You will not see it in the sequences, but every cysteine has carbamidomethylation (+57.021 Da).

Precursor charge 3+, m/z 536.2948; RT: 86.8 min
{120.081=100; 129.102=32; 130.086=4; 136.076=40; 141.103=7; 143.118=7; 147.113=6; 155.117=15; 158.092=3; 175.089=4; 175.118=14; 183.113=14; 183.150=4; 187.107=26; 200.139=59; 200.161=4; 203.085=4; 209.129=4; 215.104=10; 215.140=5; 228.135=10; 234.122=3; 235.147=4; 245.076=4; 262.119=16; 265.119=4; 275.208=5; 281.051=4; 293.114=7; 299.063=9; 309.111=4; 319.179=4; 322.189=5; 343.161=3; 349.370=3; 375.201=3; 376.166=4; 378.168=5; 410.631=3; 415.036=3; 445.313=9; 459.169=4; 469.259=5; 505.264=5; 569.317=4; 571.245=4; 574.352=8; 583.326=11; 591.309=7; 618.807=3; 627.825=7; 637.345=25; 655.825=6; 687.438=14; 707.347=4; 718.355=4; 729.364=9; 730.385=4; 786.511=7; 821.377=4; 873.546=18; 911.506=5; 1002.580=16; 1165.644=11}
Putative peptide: NIDVYESVLEGLKK - very strong, 99%
Mods: none
Chemical formula: C72H119N17O24
Calculated monoisotopic mass: 1605.8614 Da
Precursor error: +0.7 ppm
Explained intensity: 40%
Residues whose order the peaks leave open: N1-I2, G11-L12
Assignments: y1 147.113; y2 275.208; y4 445.313; y5 574.352; y6 687.438; y7 786.511; y8 873.546; y9 1002.580; y10 1165.644; y10²⁺ 583.326; b2 228.135; b3 343.161; b7 821.377; y1-H2O 129.102; y1-NH3 130.086; a2 200.139; int. DVY 378.168; immonium Y 136.076

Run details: The digest was prepared with trypsin. The mass spectrometer used for acquisition was Q Exactive HF.